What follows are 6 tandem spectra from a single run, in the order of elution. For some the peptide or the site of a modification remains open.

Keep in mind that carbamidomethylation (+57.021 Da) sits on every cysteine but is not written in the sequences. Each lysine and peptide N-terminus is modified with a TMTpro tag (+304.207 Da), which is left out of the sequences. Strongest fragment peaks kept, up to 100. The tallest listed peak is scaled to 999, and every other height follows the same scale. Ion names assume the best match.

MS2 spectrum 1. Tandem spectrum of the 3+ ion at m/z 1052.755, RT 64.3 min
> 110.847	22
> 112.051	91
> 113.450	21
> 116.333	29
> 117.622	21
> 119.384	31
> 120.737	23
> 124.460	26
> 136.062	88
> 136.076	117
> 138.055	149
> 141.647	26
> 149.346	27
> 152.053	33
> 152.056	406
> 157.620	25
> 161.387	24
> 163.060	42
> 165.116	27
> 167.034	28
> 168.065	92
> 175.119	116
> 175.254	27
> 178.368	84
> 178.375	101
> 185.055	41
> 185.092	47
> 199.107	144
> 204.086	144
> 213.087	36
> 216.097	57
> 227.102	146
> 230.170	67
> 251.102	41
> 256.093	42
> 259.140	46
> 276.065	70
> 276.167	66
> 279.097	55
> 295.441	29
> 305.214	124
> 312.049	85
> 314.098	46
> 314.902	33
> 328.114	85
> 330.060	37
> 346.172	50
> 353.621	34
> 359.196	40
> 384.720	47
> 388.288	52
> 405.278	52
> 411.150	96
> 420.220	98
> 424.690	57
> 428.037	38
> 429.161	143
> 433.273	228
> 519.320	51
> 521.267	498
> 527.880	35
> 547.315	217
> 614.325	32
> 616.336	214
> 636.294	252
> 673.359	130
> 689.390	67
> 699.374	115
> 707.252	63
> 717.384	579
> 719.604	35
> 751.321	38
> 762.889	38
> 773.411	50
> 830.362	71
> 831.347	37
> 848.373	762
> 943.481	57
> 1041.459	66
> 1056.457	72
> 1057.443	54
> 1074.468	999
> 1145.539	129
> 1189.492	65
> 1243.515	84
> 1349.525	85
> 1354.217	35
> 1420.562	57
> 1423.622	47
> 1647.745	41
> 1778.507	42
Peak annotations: {"y1 +R": 175.119, "y2 +T": 276.167, "y4 +GS": 420.220, "y5 +T": 521.267, "y6 +D": 636.294, "y7 +D": 751.321, "y8 +P": 848.373, "y8 2+": 424.690, "y10 +PE": 1074.468, "y11 +D": 1189.492, "y12 +C": 1349.525, "y13 +A": 1420.562, "b1 +Q": 433.273, "b2 +N": 547.315, "b6": 1041.459, "b8 +SD": 1243.515, "y2-NH3": 259.140, "y3-NH3": 346.172, "y8-H2O": 830.362, "y8-NH3": 831.347, "y10-H2O": 1056.457, "y10-NH3": 1057.443, "b3-H3PO4": 616.336, "b4-H3PO4": 717.384, "b6-H3PO4": 943.481, "b8-H3PO4": 1145.539, "b10-H3PO4": 1423.622, "a1": 405.278, "a2": 519.320, "int DP-CO": 185.092, "int TP": 199.107, "int DP": 213.087, "int NT": 216.097, "int PE": 227.102, "int DY-CO": 251.102, "int CD": 276.065, "int DY": 279.097, "int PDD": 328.114, "int PESD": 429.161, "int PESDYD": 707.252, "immonium Y": 136.076, "cleaved tag": 305.214}
Call: QNS[Phospho]TPESDYDNTACDPEPDDTGSTR (prob. 70%); QNST[Phospho]PESDYDNTACDPEPDDTGSTR (prob. 30%)
Too few site-determining ions to place the modification firmly.
From protein: ARF GTPase-activating protein GIT2 (Git2, Q9JLQ2)

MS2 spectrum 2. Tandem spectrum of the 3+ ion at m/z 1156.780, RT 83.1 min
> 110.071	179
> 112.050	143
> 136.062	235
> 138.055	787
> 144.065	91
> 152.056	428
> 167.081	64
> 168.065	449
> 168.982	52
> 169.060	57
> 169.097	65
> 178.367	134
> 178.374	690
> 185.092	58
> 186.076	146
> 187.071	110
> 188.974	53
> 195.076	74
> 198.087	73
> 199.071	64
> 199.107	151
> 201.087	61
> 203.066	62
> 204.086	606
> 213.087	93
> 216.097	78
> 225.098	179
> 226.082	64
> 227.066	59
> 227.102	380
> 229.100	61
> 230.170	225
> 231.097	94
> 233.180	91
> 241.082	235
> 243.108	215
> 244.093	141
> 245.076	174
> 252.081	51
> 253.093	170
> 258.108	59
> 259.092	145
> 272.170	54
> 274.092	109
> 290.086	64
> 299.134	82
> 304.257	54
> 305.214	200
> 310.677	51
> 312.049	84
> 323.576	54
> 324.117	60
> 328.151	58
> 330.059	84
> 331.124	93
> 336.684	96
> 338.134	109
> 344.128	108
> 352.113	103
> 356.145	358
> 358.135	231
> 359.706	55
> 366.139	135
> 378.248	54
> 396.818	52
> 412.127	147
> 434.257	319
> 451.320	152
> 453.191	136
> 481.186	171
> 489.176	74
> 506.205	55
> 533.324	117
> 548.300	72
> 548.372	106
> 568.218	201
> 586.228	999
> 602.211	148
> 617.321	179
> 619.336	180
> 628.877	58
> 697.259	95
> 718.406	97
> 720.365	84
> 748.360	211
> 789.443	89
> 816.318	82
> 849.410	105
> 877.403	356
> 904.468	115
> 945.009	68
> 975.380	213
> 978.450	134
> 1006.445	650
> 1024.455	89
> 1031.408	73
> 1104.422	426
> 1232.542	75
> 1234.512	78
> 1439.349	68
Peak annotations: {"y2 +HS": 243.108, "y3 +D": 358.135, "y4 +M": 489.176, "y5 +P": 586.228, "y7 +TE": 816.318, "y9 +NT": 1031.408, "b1 +E": 434.257, "b2 +N": 548.300, "b5 +S[Phospho]ME": 975.380, "b6 +E": 1104.422, "y2-H2O": 225.098, "y5-H2O": 568.218, "y6-H2O": 697.259, "b3-H3PO4": 617.321, "b4-H3PO4": 748.360, "b5-H3PO4": 877.403, "b6-H3PO4": 1006.445, "b8-H3PO4": 1232.542, "int TEP": 328.151, "int DSQ": 331.124, "int EEP-H2O": 338.134, "int PMD": 344.128, "int EEP": 356.145, "int PMDH": 481.186, "int PEEMD": 602.211, "immonium H": 110.071, "cleaved tag": 305.214}
Call: ENS[Phospho]MEEPEEMDSQDAETTNTTEPMDHS (prob. 99%)
Mods: phosphorylation on S3
From protein: Deubiquitinating protein VCPIP1 (Vcpip1, Q8CDG3)

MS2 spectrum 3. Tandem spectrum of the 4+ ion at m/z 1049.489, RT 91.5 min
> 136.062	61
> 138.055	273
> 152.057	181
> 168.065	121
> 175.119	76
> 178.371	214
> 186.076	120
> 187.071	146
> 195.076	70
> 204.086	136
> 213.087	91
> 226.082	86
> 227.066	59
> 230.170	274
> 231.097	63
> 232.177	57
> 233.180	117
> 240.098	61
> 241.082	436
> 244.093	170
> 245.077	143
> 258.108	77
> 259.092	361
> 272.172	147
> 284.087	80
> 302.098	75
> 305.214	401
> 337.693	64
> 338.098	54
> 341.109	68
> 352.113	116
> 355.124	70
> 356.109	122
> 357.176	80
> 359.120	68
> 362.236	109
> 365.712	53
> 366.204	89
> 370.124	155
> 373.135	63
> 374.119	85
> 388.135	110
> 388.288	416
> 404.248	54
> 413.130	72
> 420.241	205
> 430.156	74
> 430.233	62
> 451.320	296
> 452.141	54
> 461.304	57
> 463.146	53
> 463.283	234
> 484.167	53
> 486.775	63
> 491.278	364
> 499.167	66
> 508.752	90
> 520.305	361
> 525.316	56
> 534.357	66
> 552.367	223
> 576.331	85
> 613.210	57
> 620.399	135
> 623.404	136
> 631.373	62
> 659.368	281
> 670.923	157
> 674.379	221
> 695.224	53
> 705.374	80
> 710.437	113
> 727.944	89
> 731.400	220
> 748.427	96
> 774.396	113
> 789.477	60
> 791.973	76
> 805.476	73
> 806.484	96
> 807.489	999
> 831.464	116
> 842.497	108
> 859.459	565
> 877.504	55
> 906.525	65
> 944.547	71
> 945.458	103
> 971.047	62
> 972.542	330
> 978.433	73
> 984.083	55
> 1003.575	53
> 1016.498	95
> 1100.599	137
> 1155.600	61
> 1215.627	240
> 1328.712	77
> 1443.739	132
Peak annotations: {"y1 +K": 451.320, "y2 +T": 552.367, "y3 +A": 623.404, "y4 +S": 710.437, "y5 +P": 807.489, "y5 2+": 404.248, "y6 2+ +K": 620.399, "y7 2+ +T": 670.923, "y8 2+ +N": 727.944, "y9 2+ +Q": 791.973, "y10 2+ +T": 842.497, "y12 2+ +GA": 906.525, "y13 2+ +E": 971.047, "b1 +G": 362.236, "b2 +T": 463.283, "b3 +G": 520.305, "b5 +PG": 674.379, "b6 +G": 731.400, "b7 +Q": 859.459, "b8 +L": 972.542, "b9 +Q": 1100.599, "b10 +D": 1215.627, "b11 +L": 1328.712, "b12 +D": 1443.739, "y2-H2O": 534.357, "y5-H2O": 789.477, "a7": 831.464, "a8": 944.547, "int EGA-H2O": 240.098, "int EGA": 258.108, "int DEG-H2O": 284.087, "int DEG": 302.098, "int LQD": 357.176, "int DEGA": 373.135, "cleaved tag": 305.214}
Call: GTGPGGQLQDLDCSS[Phospho]S[Phospho]DDEGATQNTKPSATK (prob. 35%); GTGPGGQLQDLDCS[Phospho]S[Phospho]SDDEGATQNTKPSATK (prob. 30%); GTGPGGQLQDLDCS[Phospho]SS[Phospho]DDEGATQNTKPSATK (prob. 30%)
Too few site-determining ions to place the modification firmly.
From protein: Signal recognition particle receptor subunit alpha (Srpra, Q9DBG7)

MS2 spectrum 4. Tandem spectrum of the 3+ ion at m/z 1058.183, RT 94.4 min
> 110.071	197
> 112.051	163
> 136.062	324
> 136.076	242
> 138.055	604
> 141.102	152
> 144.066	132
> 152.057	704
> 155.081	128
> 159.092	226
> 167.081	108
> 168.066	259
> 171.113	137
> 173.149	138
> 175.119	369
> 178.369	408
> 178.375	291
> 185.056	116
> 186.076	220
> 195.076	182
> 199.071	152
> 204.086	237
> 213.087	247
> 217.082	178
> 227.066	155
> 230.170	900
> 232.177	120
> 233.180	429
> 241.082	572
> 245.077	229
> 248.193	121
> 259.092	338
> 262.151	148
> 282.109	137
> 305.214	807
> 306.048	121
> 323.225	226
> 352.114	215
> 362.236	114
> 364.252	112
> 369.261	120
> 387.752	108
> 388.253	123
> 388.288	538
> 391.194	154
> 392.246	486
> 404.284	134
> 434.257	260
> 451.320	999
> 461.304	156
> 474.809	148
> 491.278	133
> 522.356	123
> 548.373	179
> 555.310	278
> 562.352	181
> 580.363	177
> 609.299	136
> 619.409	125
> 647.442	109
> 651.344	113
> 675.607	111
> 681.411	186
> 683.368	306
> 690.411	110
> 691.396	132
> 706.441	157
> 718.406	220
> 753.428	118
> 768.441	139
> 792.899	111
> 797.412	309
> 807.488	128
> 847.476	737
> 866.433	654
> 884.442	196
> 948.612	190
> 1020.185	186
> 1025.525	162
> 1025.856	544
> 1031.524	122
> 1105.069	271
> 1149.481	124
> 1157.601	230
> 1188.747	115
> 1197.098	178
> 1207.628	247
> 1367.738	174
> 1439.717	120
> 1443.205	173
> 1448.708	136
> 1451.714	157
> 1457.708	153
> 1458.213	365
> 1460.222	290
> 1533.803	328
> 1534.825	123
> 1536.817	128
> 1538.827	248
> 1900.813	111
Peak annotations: {"y1 +K": 451.320, "y2 +E": 580.363, "y3 +T": 681.411, "y4 +S": 768.441, "y7 +PEY": 1157.601, "y9 +PL": 1367.738, "y12 2+ +GIR": 847.476, "y17 2+": 1105.069, "b1 +S": 392.246, "b2 +Y": 555.310, "b3 +Q": 683.368, "b4 +N": 797.412, "y2-H2O": 562.352, "b5-H3PO4": 866.433, "a1": 364.252, "parent-H3PO4 3+": 1025.525, "immonium Y": 136.076, "cleaved tag": 305.214, "parent-H3PO4 3+ 13C": 1025.856}
Call: SYQNS[Phospho]PSSEDGIRPLPEYSTEK (prob. 75%); SYQNSPSS[Phospho]EDGIRPLPEYSTEK (prob. 10%); SYQNSPS[Phospho]SEDGIRPLPEYSTEK (prob. 10%)
Too few site-determining ions to place the modification firmly.
From protein: Mediator of RNA polymerase II transcription subunit 1 (Med1, Q925J9)

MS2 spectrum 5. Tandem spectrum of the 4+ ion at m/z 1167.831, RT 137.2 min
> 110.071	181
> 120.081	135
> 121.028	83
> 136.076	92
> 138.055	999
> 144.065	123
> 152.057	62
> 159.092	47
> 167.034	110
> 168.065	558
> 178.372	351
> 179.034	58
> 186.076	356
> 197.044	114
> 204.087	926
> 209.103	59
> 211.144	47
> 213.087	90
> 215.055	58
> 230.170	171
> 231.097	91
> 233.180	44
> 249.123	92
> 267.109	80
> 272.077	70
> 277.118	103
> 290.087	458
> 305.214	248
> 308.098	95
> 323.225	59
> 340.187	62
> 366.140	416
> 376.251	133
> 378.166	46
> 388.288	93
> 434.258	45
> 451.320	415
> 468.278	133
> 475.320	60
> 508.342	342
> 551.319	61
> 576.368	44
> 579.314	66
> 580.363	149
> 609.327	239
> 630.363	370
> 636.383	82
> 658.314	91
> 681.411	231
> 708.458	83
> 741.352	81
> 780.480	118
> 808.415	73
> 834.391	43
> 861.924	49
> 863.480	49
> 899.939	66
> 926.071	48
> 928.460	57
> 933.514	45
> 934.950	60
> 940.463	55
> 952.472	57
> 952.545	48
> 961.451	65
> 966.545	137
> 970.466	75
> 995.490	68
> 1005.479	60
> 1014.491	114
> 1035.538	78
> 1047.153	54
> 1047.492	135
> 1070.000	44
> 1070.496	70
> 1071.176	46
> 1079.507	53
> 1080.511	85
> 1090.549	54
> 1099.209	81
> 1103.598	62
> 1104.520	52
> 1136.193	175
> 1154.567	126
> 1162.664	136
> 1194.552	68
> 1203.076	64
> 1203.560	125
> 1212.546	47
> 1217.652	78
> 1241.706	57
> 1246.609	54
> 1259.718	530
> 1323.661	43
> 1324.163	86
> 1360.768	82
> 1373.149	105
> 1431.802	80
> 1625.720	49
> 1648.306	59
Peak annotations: {"y1 +K": 451.320, "y2 +E": 580.363, "y3 +T": 681.411, "y4 +V": 780.480, "y6 +GE": 966.545, "y8 +PV": 1162.664, "y9 +P": 1259.718, "y9 2+": 630.363, "y10 +T": 1360.768, "y11 +A": 1431.802, "b1 +A": 376.251, "b2 +V": 475.320, "b3 +T": 576.368, "b6 +SAE": 863.480, "b9 2+ +ERS[Phospho]": 658.314, "b13 2+": 899.939, "y9-H2O": 1241.706, "b9-H3PO4": 1217.652, "b9-H3PO4 2+": 609.327, "b11-H2O 2+": 741.352, "b12-H2O 2+": 834.391, "b14-NH3 2+": 934.950, "b15-NH3 2+": 970.466, "b19-NH3 2+": 1194.552, "b22-H3PO4 2+": 1323.661, "int EPL": 340.187, "int PPVGEV": 579.314, "immonium H": 110.071, "immonium W": 159.092, "cleaved tag": 305.214, "b22-H3PO4 2+ 13C": 1324.163}
Call: AVTSAEERS[Phospho]PSWISASMTEPLEHAEGVATPPVGEVTEK (prob. 60%); AVTS[Phospho]AEERSPSWISASMTEPLEHAEGVATPPVGEVTEK (prob. 25%)
Too few site-determining ions to place the modification firmly.
From protein: A-kinase anchor protein 12 (Akap12, Q9WTQ5)

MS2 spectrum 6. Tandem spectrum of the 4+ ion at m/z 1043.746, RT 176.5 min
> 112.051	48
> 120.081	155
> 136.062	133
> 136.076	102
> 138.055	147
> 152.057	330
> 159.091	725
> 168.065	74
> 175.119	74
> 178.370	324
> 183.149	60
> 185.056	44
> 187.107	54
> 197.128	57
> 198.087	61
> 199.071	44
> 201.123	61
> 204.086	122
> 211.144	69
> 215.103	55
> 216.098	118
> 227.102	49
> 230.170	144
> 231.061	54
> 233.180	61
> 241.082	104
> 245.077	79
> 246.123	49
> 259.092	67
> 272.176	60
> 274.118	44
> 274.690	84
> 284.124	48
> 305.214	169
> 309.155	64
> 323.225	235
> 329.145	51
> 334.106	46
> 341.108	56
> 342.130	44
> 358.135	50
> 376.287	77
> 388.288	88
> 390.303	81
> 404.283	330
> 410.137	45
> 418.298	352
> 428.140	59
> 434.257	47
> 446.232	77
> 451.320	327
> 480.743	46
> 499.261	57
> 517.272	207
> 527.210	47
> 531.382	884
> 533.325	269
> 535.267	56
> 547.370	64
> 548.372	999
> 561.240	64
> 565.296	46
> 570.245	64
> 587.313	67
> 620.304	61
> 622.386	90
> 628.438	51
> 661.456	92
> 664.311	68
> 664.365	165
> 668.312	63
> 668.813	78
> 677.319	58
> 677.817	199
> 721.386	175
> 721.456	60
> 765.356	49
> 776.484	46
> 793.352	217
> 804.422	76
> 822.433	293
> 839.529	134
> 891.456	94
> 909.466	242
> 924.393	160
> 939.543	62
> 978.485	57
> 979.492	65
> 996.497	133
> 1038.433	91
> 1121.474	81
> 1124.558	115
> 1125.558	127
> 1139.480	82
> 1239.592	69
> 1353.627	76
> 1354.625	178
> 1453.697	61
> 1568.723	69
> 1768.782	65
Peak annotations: {"y1 +K": 451.320, "y2 +P": 548.372, "y2 2+": 274.690, "y3 +L": 661.456, "y4 +D": 776.484, "y5 +Y": 939.543, "b1 +L": 418.298, "b2 +L": 531.382, "b3 +P": 628.438, "b5 +PN": 839.529, "a1": 390.303, "int PPN": 309.155, "int SDM": 334.106, "int DMY": 410.137, "immonium F": 120.081, "immonium Y": 136.076, "cleaved tag": 305.214}
Call: LLPPNSS[Phospho]SSSFSYQFSDLDSAAVDSDMYDLPK (prob. 20%); LLPPNS[Phospho]SSSSFSYQFSDLDSAAVDSDMYDLPK (prob. 20%); LLPPNSSS[Phospho]SSFSYQFSDLDSAAVDSDMYDLPK (prob. 15%); LLPPNSSSS[Phospho]SFSYQFSDLDSAAVDSDMYDLPK (prob. 10%)
Too few site-determining ions to place the modification firmly.

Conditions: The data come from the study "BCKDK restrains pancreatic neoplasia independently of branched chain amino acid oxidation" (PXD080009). The sample was sourced from Mus musculus. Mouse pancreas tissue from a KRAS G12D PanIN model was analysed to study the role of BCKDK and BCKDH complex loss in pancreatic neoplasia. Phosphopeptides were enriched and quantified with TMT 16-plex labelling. Conditions of this sample: material: pancreas tissue; extract: phosphopeptide enrichment (Fe-NTA). Protease for the digest: trypsin. The measurements used Orbitrap Fusion Lumos as the mass spectrometer and HCD for fragmentation.